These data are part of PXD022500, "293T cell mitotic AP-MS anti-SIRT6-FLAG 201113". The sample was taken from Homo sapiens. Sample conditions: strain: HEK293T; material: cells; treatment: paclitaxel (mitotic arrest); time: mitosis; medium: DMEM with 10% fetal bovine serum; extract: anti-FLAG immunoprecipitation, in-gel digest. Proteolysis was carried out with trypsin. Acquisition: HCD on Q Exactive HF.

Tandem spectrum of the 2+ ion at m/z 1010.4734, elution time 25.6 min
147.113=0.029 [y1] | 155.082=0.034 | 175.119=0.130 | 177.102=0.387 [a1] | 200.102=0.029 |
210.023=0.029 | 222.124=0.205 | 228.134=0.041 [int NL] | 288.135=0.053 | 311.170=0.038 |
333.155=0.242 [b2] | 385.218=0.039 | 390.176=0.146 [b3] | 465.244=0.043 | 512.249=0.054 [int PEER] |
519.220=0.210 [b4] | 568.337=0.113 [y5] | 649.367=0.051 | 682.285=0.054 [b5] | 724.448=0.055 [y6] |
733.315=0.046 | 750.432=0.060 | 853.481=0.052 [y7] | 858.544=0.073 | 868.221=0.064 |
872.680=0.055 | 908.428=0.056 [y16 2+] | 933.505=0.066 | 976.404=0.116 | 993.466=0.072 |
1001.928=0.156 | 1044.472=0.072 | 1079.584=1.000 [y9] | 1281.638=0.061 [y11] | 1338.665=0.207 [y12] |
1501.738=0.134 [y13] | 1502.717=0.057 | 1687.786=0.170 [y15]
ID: (+57.02)-FQGEYGSDPEERPPNLK
Match confidence: very likely
Close rivals: nothing close
Error: -0.6 ppm
Share of listed intensity explained: 67%
Bond coverage: 11 of 16
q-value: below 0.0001
Residues whose order the peaks leave open: S7-D8, P9-E10, P13-L16